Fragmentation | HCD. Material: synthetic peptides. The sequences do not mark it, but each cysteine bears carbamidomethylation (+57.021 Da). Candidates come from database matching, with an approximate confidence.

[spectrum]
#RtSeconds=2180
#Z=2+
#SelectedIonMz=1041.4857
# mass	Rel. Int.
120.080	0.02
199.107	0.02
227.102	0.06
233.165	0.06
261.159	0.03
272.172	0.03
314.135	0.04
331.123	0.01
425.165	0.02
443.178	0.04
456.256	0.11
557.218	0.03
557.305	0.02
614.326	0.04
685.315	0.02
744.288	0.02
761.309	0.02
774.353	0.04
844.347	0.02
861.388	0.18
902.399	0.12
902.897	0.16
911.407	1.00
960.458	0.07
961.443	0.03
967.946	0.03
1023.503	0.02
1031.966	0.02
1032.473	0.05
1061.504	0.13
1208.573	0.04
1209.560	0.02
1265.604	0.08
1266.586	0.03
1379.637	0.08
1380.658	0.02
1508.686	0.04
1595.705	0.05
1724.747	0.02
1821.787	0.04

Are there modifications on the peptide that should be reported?
None to report.

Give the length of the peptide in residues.
It contains 19 residues.

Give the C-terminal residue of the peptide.
Arginine (R).

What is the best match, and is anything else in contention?
* FLPESENGFTVSCGTPSPR 99%

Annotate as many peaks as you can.
272.172	y2
456.256	y4
557.305	y5
614.326	y6
774.353	y7
861.388	y8
960.458	y9
1061.504	y10
1208.573	y11
1265.604	y12
1379.637	y13
1508.686	y14
1595.705	y15
1724.747	y16
1821.787	y17
911.407	y17²⁺
967.946	y18²⁺
261.159	b2
902.399	y17-H2O²⁺
902.897	y17-NH3²⁺
685.315	b6-H2O
233.165	a2
1032.473	precursor-H2O²⁺
199.107	internal TP
227.102	internal PE
314.135	internal PES
331.123	internal SEN
443.178	internal PESE
557.218	internal PESEN
120.080	F immonium

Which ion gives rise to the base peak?
The peak at m/z 911.407 is y17²⁺: the last 17 residues (PESENGFTVSCGTPSPR), charge 2+.

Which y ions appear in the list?
y2, y4, y5, y6, y7, y8, y9, y10, y11, y12, y13, y14, y15, y16, y17 and y18.

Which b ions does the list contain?
b2.

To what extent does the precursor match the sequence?
Referenced to the computed m/z of 1041.4835, the error is +2.1 ppm.